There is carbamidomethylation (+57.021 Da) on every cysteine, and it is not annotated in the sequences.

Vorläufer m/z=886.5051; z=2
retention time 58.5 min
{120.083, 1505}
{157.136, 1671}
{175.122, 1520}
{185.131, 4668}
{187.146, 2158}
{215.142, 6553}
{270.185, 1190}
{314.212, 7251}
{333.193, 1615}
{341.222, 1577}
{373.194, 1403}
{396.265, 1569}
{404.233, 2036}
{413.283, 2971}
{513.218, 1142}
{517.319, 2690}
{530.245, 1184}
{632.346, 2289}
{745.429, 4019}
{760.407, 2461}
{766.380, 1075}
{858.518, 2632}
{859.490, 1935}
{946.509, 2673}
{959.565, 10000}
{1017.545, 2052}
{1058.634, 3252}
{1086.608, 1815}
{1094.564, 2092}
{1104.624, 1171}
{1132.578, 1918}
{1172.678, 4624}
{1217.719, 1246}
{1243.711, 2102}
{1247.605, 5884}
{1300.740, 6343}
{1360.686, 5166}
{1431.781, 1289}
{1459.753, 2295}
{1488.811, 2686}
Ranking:
* IAVGMGANVTILDISAAR [99%]
Mods: none
Formula: C76H134N22O24S
Backbone bonds with an ion: 14 of 17
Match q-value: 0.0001
From protein: Alanine dehydrogenase (ald, A0A1D2KR64)
Protein positions: 185-202
Species: Brochothrix thermosphacta
Precursor neutral mass: 1770.996 Da
Marked peaks: 175.12: y1 | 404.23: y4 | 517.32: y5 | 632.35: y6 | 745.43: y7 | 858.52: y8 | 959.57: y9 | 1058.63: y10 | 1172.68: y11 | 1243.71: y12 | 1300.74: y13 | 1431.78: y14 | 1488.81: y15 | 185.13: b2 | 341.22: b4 | 157.14: a2
Probably mixed in: TLVVIDDASVNAEISAR/2 at m/z 886.99, with 215.14: b2 | 314.21: b3 | 333.19: y3 | 413.28: b4 | 760.41: y7 | 946.51: y9 | 1017.55: y10 | 1132.58: y11 | 1247.61: y12 | 1360.69: y13 | 1459.75: y14

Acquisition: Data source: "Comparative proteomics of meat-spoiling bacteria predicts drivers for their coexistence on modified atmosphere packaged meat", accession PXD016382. Recorded for this sample: material: bacterial cells; medium: meat simulation medium; time: exponential growth phase. enzyme=trypsin. Spectra from Q Exactive HF-X, fragmentation method HCD.